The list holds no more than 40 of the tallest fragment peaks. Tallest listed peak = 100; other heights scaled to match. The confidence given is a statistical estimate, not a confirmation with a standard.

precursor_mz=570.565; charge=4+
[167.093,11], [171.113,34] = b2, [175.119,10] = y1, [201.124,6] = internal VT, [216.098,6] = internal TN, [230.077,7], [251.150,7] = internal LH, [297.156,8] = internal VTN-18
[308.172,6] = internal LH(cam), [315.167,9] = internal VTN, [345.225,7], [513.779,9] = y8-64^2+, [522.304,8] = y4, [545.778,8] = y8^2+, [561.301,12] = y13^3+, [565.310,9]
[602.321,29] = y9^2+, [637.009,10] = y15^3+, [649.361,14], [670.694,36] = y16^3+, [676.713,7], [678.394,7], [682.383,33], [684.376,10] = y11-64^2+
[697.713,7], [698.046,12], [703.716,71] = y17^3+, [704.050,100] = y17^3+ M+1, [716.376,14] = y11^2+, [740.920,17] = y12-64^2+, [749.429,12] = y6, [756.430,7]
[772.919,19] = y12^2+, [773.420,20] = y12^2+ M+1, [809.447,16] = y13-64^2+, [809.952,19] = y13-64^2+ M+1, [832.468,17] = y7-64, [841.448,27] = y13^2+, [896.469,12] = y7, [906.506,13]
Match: AVVTNLHLLDLH(cam)M(ox)QVSLFR
ID confidence: 90%
Alternative assignments: -
Elemental formula: C102H167N29O28S
Explained intensity: 80%
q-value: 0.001
Precursor neutral mass: 2278.231 Da

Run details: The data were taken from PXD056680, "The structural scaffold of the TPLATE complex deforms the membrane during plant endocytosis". Derived from Arabidopsis thaliana. Digestion enzyme: trypsin.